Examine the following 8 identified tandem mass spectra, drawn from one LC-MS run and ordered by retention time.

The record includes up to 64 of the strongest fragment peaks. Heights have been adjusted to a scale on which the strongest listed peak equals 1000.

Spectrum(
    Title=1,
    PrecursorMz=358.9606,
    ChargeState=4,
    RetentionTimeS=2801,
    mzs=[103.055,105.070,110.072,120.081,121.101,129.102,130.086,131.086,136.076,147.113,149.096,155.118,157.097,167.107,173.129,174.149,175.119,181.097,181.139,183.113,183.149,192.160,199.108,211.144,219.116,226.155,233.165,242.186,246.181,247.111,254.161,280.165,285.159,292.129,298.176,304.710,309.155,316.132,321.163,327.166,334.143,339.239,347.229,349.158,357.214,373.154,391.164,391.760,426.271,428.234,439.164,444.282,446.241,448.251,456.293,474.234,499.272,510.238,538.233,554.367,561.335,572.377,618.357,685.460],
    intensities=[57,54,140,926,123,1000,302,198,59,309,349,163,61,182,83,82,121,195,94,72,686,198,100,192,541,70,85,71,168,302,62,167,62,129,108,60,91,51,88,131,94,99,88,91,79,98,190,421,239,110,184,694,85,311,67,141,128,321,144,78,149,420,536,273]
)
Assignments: y(1) at 147.113; y(2) at 246.181; y(3) at 347.229; y(4) at 444.282; y(5) at 572.377; y(6) at 685.460; y(7)++ at 391.760; b(2) at 247.111; b(3) at 334.143; b(4) at 391.164; b(5) at 538.233; y(1)-H2O at 129.102; y(1)-NH3 at 130.086; y(4)-H2O at 426.271; y(5)-H2O at 554.367; b(2)-CH4SO at 183.113; b(3)-H2O at 316.132; b(4)-CH4SO at 327.166; b(4)-H2O at 373.154; b(5)-CH4SO at 474.234; a(2) at 219.116; a(5) at 510.238; int(PT-H2O) at 181.097; int(IP-CO) at 183.149; int(PT) at 199.108; int(IP) at 211.144; int(KP) at 226.155; int(LK) at 242.186; int(PTV-H2O) at 280.165; int(SGF) at 292.129; int(PTV) at 298.176; int(PLK) at 339.239; F immonium at 120.081
Sequences that fit: {"M[Oxidation]VSGFIPLKPTVK": "firm"}
Elemental formula: C67H113N15O17S | Matched intensity: 68% | Precursor neutral mass: 1431.813 Da

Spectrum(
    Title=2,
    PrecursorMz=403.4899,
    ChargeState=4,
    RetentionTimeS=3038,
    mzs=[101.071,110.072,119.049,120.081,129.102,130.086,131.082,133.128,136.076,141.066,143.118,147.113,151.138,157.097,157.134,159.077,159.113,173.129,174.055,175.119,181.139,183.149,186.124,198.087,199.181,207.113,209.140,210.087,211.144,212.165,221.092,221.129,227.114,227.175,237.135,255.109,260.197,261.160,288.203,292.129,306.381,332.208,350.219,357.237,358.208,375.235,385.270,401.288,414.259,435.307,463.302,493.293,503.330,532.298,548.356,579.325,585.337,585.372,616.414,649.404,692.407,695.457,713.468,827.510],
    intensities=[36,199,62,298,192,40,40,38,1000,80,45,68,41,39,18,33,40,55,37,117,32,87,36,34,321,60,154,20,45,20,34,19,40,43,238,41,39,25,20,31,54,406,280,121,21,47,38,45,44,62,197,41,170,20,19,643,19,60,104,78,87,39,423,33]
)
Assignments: y(1) at 147.113; y(2) at 260.197; y(4) at 503.330; y(5) at 616.414; y(6) at 713.468; y(6)++ at 357.237; y(7) at 827.510; y(7)++ at 414.259; y(9)++ at 493.293; b(2) at 237.135; b(3) at 350.219; b(4) at 463.302; y(1)-H2O at 129.102; y(1)-NH3 at 130.086; y(6)-H2O at 695.457; b(3)-H2O at 332.208; a(2) at 209.140; a(4) at 435.307; int(GT-CO) at 131.082; int(GT-H2O) at 141.066; int(GT) at 159.077; int(PL-CO) at 183.149; int(LL-CO) at 199.181; int(PL) at 211.144; int(YG) at 221.092; int(LL) at 227.175; H immonium at 110.072; Y immonium at 136.076
Sequences that fit: {"HVLLYGTNPLSRLK": "firm"}
Elemental formula: C74H123N21O19 | Matched intensity: 66% | Protein: Histone deacetylase 7 (HDAC7, Q8WUI4) | Residues: 585-598 | Precursor neutral mass: 1609.930 Da

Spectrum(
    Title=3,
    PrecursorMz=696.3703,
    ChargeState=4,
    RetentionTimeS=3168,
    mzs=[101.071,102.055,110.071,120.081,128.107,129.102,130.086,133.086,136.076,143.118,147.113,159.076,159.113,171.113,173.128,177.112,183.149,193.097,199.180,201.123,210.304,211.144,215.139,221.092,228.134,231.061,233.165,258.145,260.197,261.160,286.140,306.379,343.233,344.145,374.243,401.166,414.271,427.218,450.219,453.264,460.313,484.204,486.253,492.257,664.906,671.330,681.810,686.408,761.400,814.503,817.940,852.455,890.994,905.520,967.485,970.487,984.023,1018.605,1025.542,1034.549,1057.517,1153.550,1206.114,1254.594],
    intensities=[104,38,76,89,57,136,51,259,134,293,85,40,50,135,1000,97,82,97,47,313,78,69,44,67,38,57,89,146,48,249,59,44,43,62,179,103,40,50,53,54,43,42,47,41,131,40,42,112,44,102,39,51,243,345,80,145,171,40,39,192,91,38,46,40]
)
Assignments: y(1) at 147.113; y(2) at 260.197; y(4) at 460.313; y(6) at 686.408; y(7) at 814.503; y(15)++ at 890.994; y(17)++ at 984.023; y(18)++ at 1034.549; y(21)++ at 1206.114; b(2) at 201.123; b(3) at 258.145; b(5) at 486.253; y(1)-H2O at 129.102; y(1)-NH3 at 130.086; y(18)-H2O++ at 1025.542; a(2) at 173.128; int(GID) at 286.140; int(IDD) at 344.145; int(GIDD) at 401.166; int(PETV) at 427.218; Q immonium at 101.071; E immonium at 102.055
Sequences that fit: {"TVGIDDLTGEPLIQREDDKPETVIK via the M+1 peak": "good"}
Elemental formula: C120H201N31O44 | Matched intensity: 46% | Protein: GTP:AMP phosphotransferase AK3, mitochondrial (AK3, Q9UIJ7) | Residues: 147-171 | Precursor neutral mass: 2781.452 Da (M+1 peak)

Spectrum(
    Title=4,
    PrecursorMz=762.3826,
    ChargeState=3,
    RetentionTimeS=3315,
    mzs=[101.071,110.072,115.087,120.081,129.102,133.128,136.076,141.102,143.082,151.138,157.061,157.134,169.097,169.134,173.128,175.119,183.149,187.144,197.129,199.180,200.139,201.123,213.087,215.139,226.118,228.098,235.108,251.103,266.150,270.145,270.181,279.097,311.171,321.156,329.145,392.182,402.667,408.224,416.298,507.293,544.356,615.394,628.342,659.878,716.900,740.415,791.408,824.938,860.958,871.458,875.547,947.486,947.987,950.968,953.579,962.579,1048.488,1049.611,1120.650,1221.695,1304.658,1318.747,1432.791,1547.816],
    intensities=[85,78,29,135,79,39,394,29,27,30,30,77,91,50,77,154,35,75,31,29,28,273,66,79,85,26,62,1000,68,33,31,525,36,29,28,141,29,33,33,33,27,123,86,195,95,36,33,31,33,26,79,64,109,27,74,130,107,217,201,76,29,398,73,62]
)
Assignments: y(3) at 416.298; y(4) at 544.356; y(5) at 615.394; y(7) at 875.547; y(8) at 962.579; y(9) at 1049.611; y(10) at 1120.650; y(11) at 1221.695; y(12) at 1318.747; y(12)++ at 659.878; y(13) at 1432.791; y(13)++ at 716.900; y(14) at 1547.816; y(15)++ at 824.938; y(18)++ at 947.486; b(2) at 279.097; b(3) at 392.182; y(1)-H2O at 129.102; y(3)-NH3++ at 200.139; a(2) at 251.103; int(LS-CO) at 173.128; int(LS) at 201.123; int(PTA) at 270.145; Q immonium at 101.071; F immonium at 120.081; Y immonium at 136.076; y(18)++ M+1 at 947.987
Sequences that fit: {"DYLSSATDNPTASSLFAQRLK": "firm"}
Elemental formula: C99H157N27O35 | Matched intensity: 72% | Protein: Unconventional myosin-Ig (MYO1G, B0I1T2) | Residues: 838-858 | Precursor neutral mass: 2284.126 Da

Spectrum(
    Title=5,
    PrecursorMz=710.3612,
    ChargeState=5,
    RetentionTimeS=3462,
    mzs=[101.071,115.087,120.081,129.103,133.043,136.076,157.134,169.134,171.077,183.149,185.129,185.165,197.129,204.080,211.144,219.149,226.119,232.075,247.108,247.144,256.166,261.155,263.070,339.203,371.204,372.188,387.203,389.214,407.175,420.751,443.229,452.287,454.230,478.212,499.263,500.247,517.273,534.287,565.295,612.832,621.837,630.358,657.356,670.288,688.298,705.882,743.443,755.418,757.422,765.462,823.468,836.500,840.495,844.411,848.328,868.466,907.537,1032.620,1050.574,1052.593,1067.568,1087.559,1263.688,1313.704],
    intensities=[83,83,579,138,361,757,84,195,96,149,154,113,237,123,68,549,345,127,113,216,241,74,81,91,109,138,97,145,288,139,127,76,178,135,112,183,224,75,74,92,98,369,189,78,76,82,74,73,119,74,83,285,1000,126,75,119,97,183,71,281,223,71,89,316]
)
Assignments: y(2) at 261.155; y(3) at 389.214; y(4) at 517.273; y(5) at 630.358; y(6) at 743.443; y(7) at 840.495; y(7)++ at 420.751; y(9) at 1087.559; y(14)++ at 844.411; b(2) at 247.144; b(3) at 407.175; b(4) at 478.212; b(10)++ at 565.295; b(11)++ at 621.837; b(12) at 1313.704; b(12)++ at 657.356; b(13)++ at 705.882; b(14)++ at 755.418; y(1)-H2O at 129.103; y(3)-H2O at 371.204; y(3)-NH3 at 372.188; y(4)-H2O at 499.263; y(4)-NH3 at 500.247; y(7)-NH3 at 823.468; b(11)-H2O++ at 612.832; a(2) at 219.149; int(LA-CO) at 157.134; int(PV-CO) at 169.134; int(PL-CO) at 183.149; int(LA) at 185.129; int(PV) at 197.129; int(C[Carbamidomethyl]A-CO) at 204.080; int(PL) at 211.144; int(PQ) at 226.119; int(C[Carbamidomethyl]A) at 232.075; int(DM[Oxidation]) at 263.070; int(PQL) at 339.203; int(PLLQ) at 452.287; int(PQLD) at 454.230; int(PQLDM[Oxidation]S) at 688.298; Q immonium at 101.071; F immonium at 120.081; C(cam) immonium at 133.043; Y immonium at 136.076
Sequences that fit: {"FVC[Carbamidomethyl]APPSRLTLAPVYTSPQLDM[Oxidation]SC[Carbamidomethyl]PLLQQNK": "firm"}
Elemental formula: C156H251N41O47S3 | Matched intensity: 77% | Protein: Nuclear pore membrane glycoprotein 210 (NUP210, Q8TEM1) | Residues: 744-774 | Precursor neutral mass: 3546.770 Da

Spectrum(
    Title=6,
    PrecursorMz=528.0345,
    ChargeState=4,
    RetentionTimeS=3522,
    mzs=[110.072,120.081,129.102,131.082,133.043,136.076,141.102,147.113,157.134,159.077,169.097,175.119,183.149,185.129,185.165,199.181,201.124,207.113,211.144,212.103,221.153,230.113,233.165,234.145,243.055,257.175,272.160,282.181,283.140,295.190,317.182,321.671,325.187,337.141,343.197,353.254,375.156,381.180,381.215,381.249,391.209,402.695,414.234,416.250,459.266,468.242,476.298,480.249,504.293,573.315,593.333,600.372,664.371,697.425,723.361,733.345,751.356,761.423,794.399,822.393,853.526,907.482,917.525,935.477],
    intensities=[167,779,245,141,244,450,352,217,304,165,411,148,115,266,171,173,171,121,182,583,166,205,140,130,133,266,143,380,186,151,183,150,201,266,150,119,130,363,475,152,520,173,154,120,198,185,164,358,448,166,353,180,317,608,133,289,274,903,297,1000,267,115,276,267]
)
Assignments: y(1) at 147.113; y(2) at 234.145; y(3) at 381.180; y(4) at 480.249; y(5) at 593.333; y(6) at 664.371; y(7) at 761.423; y(7)++ at 381.215; b(3) at 391.209; b(4) at 504.293; b(6) at 751.356; b(7) at 822.393; b(8) at 935.477; b(8)++ at 468.242; y(1)-H2O at 129.102; y(3)-CH4SO at 317.182; y(4)-CH4SO at 416.250; y(6)-CH4SO at 600.372; y(7)-CH4SO at 697.425; b(6)-H2O at 733.345; b(7)-H2O++ at 402.695; a(4) at 476.298; a(6) at 723.361; a(7) at 794.399; a(8) at 907.482; int(AAS-H2O) at 212.103; int(AAS) at 230.113; int(SAL) at 272.160; int(ALP) at 282.181; int(SALA) at 343.197; int(PALV) at 381.249; C(cam) immonium at 133.043; Y immonium at 136.076
Sequences that fit: {"RYAIC[Carbamidomethyl]SALAASALPALVM[Oxidation]SK": "firm"}
Elemental formula: C92H157N25O27S2 | Matched intensity: 62% | Protein: Large ribosomal subunit protein uL4 (RPL4, P36578) | Residues: 121-140 | Precursor neutral mass: 2108.109 Da

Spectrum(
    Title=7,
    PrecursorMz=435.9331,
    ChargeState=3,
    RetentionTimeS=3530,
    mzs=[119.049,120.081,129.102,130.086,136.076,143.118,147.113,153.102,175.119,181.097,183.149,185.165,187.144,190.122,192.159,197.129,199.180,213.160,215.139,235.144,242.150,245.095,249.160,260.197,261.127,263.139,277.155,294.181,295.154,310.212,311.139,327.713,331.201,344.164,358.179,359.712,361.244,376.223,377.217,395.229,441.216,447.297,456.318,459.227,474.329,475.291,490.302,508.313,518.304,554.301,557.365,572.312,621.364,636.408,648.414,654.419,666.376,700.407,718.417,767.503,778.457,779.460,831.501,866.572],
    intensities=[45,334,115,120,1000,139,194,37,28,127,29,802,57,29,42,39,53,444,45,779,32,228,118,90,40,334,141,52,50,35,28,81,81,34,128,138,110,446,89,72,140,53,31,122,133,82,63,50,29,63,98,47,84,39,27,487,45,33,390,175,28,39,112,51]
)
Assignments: y(1) at 147.113; y(2) at 260.197; y(3) at 361.244; y(4) at 474.329; y(5) at 621.364; y(6) at 718.417; y(6)++ at 359.712; y(7) at 831.501; b(2) at 213.160; b(3) at 376.223; b(4) at 475.291; y(1)-H2O at 129.102; y(1)-NH3 at 130.086; y(4)-H2O at 456.318; y(5)-CH4SO at 557.365; y(6)-CH4SO at 654.419; y(6)-H2O at 700.407; y(6)-CH4SO++ at 327.713; y(7)-CH4SO at 767.503; y(8)-CH4SO at 866.572; a(2) at 185.165; a(4) at 447.297; int(LT-CO) at 187.144; int(LT-H2O) at 197.129; int(LT) at 215.139; int(YV-CO) at 235.144; int(PM[Oxidation]) at 245.095; int(IY-CO) at 249.160; int(M[Oxidation]L) at 261.127; int(YV) at 263.139; int(IY) at 277.155; int(VLP) at 310.212; int(LPM[Oxidation]) at 358.179; int(PM[Oxidation]LT) at 459.227; int(PM[Oxidation]LTI) at 572.312; Y immonium at 136.076
Sequences that fit: {"VIYVLPM[Oxidation]LTIK": "firm"}
Elemental formula: C63H108N12O15S | Matched intensity: 80% | Protein: Leucine--tRNA ligase, cytoplasmic (LARS1, Q9P2J5) | Residues: 371-381 | Precursor neutral mass: 1304.777 Da

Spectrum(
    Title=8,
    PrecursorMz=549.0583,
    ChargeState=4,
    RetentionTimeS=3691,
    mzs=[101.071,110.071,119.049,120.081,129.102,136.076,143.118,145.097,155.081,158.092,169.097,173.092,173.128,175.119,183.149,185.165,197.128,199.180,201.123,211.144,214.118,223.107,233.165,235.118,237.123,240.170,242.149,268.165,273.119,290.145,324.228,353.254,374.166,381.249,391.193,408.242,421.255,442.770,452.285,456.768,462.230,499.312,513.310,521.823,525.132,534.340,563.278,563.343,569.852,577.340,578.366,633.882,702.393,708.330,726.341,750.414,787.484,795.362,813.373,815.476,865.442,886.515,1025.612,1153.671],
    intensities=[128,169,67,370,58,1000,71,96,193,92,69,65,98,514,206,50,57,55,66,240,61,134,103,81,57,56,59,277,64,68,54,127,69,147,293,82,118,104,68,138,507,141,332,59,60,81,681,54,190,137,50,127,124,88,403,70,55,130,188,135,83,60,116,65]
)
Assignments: y(1) at 175.119; y(2) at 290.145; y(3) at 391.193; y(4) at 462.230; y(5) at 563.278; y(6) at 726.341; y(7) at 813.373; b(2) at 211.144; b(3) at 268.165; b(4) at 381.249; b(8) at 815.476; b(8)++ at 408.242; b(9)++ at 456.768; b(10) at 1025.612; b(10)++ at 513.310; b(11)++ at 569.852; b(12)++ at 633.882; y(1)-NH3 at 158.092; y(2)-NH3 at 273.119; y(3)-NH3 at 374.166; y(4)-NH3++ at 223.107; y(6)-H2O at 708.330; y(7)-H2O at 795.362; a(2) at 183.149; a(3) at 240.170; a(4) at 353.254; a(8) at 787.484; int(TA-CO) at 145.097; int(PG) at 155.081; int(TA) at 173.092; int(LS-CO) at 173.128; int(LS) at 201.123; int(PH) at 235.118; int(LQ) at 242.149; int(PLL) at 324.228; int(PLLQ) at 452.285; Q immonium at 101.071; H immonium at 110.071; Y immonium at 136.076
Sequences that fit: {"IPGLLSPHPLLQLSYTATDR via the M+1 peak": "good"}
Elemental formula: C100H162N26O29 | Matched intensity: 77% | Protein: Fatty acid synthase (FASN, P49327) | Residues: 1256-1275 | Precursor neutral mass: 2192.204 Da (M+1 peak)

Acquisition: The sample was prepared from Homo sapiens. The sample: material: T lymphocyte nuclei; silac mix: resting vs IL-2 stimulated 5 min. Proteolysis: trypsin. Fragmentation: HCD.